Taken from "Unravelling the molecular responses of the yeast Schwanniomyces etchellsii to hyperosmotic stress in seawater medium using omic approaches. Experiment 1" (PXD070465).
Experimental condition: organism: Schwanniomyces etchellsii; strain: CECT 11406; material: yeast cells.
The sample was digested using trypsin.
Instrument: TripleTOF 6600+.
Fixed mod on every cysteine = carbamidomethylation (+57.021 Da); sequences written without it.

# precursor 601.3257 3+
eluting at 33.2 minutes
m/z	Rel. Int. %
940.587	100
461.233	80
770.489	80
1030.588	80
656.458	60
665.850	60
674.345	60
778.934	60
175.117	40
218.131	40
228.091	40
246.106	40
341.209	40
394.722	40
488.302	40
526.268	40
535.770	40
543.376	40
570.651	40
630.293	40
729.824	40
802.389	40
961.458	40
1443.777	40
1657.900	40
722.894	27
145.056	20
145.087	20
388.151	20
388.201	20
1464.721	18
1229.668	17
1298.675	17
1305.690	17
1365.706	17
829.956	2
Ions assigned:
- y4, 461.233
- y7++ +TLI, 394.722
- y9 +IE, 1030.588
- y11++ +YH, 665.850
- y12 +L, 1443.777
- y13++ +L, 778.934
- y14 +T, 1657.900
- b3 +GST, 246.106
Peptide candidates:
#1 GSTLLYHIETLIGQEK	good, 90%
Modified residues: none
Formula: C81H132N20O26
Monoisotopic mass: 1800.9622 Da
Share of listed intensity explained: 30%
Cleavages seen: 7 of 15
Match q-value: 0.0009
Residues the ladder does not order: G1-S2, Y6-H7, I8-E9, T10-I12, G13-K16